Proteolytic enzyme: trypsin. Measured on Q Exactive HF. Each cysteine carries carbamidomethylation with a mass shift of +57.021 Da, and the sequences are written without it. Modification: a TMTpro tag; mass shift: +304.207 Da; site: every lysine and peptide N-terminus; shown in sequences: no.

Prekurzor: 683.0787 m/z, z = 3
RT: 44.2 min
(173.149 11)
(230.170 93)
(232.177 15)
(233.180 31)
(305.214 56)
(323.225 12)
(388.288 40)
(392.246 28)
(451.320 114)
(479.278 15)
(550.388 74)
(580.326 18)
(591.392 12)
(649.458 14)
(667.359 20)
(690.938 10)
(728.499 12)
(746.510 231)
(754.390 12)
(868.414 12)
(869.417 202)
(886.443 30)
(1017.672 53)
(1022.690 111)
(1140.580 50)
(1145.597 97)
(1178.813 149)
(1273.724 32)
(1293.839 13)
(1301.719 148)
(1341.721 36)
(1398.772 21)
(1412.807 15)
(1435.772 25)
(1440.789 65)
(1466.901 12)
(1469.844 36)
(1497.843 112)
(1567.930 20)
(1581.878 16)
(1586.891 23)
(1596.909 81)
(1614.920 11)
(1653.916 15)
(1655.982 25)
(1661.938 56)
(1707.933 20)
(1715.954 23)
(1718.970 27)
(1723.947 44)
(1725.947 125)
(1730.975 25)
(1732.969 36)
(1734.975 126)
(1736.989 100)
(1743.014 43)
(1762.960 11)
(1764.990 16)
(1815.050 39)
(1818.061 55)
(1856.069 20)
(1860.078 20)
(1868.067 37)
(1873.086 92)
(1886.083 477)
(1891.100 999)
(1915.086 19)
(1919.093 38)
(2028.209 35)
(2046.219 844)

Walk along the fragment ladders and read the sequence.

With m/z 683.0787 and charge 3+, the precursor has a neutral mass of 2046.214 Da.

y ions read from the C-terminal end; the starting point is water plus a proton (19.018):
y1 451.320: +432.302 = K(+304.21)
y2 550.388: +99.068 = V
y3 649.458: +99.070 = V
y4 746.510: +97.052 = P
y5 1178.813: +432.303 = K(+304.21)
y6 1293.839: +115.026 = D
y? 1655.982: +362.143 = residues not identified by this step
Taking the last y ion from MH+ leaves 391.24 = S with the terminal +304.21

b series (read from the N-terminus; start 1.007, a proton):
b1 392.246: +391.239 = S with the terminal +304.21
b2 479.278: +87.032 = S
b3 580.326: +101.048 = T
b4 667.359: +87.033 = S
b5 754.390: +87.031 = S
b6 869.417: +115.027 = D
b7 1301.719: +432.302 = K(+304.21)
b8 1398.772: +97.053 = P
b9 1497.843: +99.071 = V
b10 1596.909: +99.066 = V
From the final b ion to the full peptide (MH+, water subtracted): 432.30 = K(+304.21)

Assigned peptide SSTSSDKPVVK, theoretical mass 2046.214 Da.

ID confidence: secure
Peaks accounted for:
305.214 → whole tag
392.246 → b1
451.320 → y1
479.278 → b2
550.388 → y2
580.326 → b3
649.458 → y3
667.359 → b4
690.938 → y7++
728.499 → y4-H2O
746.510 → y4
754.390 → b5
869.417 → b6
1178.813 → y5
1273.724 → a7
1293.839 → y6
1301.719 → b7
1398.772 → b8
1469.844 → a9
1497.843 → b9
1596.909 → b10
1655.982 → y10